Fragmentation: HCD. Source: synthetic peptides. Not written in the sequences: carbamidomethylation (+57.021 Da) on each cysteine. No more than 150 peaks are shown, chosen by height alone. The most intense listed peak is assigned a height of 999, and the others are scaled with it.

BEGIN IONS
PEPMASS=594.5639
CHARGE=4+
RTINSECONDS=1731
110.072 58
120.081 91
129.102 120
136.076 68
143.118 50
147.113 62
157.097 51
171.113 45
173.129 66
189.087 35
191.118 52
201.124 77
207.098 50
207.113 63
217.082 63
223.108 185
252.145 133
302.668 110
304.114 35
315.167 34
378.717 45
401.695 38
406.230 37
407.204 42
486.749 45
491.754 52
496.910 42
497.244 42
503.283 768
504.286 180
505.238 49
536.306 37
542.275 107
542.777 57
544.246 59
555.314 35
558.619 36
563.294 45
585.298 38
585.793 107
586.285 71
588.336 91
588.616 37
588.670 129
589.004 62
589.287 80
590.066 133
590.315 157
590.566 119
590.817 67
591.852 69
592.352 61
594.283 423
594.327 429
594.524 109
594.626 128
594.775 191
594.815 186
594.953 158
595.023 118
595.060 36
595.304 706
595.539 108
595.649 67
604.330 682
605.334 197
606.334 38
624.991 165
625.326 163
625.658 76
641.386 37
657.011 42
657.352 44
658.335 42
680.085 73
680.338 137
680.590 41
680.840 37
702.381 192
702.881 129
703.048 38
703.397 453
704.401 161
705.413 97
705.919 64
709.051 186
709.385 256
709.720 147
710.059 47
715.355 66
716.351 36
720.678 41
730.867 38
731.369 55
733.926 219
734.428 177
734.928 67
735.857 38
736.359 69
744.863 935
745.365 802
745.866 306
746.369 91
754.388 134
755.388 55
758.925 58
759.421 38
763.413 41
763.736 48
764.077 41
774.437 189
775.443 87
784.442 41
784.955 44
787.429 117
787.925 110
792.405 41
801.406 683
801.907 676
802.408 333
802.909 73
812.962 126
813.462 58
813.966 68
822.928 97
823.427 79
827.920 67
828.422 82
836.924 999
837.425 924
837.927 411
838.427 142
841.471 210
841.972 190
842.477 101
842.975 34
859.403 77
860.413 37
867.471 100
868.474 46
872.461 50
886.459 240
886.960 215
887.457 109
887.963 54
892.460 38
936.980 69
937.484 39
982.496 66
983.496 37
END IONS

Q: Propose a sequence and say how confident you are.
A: SYRPPGGSGIGRSSELAVTPSTAK
Assignment confidence: secure

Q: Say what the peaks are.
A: y1-H2O (129.102), immonium Y (136.076), internal-GI-CO (143.118), y1 (147.113), internal-GI (171.113), internal-ST (189.087), y2-NH3 (201.124), internal-SE (217.082), a2 (223.108), y5^2 (252.145), y6^2 (302.668), internal-SSE (304.114), internal-GSGI (315.167), y8-H2O^2 (378.717), b8^2 (401.695), y4 (406.230), b3 (407.204), b10^2 (486.749), b15^3 (496.910), b15^3 M+1 (497.244), y5 (503.283), y5 M+1 (504.286), p-H2O^4 (590.066), p-H2O^4 M+1 (590.315), p-H2O^4 M+2 (590.566), p-H2O^4 M+3 (590.817), y6 (604.330), y6 M+1 (605.334), y6 M+2 (606.334), b19^3 (624.991), b19^3 M+1 (625.326), b19^3 M+2 (625.658), y21^3 (657.011), b6 (658.335), b14^2 (680.338), b14^2 M+1 (680.840), y14^2 (702.381), y14^2 M+1 (702.881), y7 (703.397), y7 M+1 (704.401), y22^3 (709.051), y22^3 M+1 (709.385), y22^3 M+2 (709.720), y22^3 M+3 (710.059), b7 (715.355), b15-H2O^2 (735.857), b15^2 (744.863), b15^2 M+1 (745.365), b15^2 M+2 (745.866), b15^2 M+3 (746.369), y15^2 (758.925), y15^2 M+1 (759.421), y23^3 (763.413), y8 (774.437), y8 M+1 (775.443), y16^2 (787.429), y16^2 M+1 (787.925), b16-H2O^2 (792.405), b16^2 (801.406), b16^2 M+1 (801.907), b16^2 M+2 (802.408), b16^2 M+3 (802.909), b17-H2O^2 (827.920), b17-H2O^2 M+1 (828.422), b17^2 (836.924), b17^2 M+1 (837.425), b17^2 M+2 (837.927), b17^2 M+3 (838.427), b9 (859.403), b9 M+1 (860.413), b18^2 (886.459), b18^2 M+1 (886.960), b18^2 M+2 (887.457), b18^2 M+3 (887.963), b19^2 (936.980), b19^2 M+1 (937.484)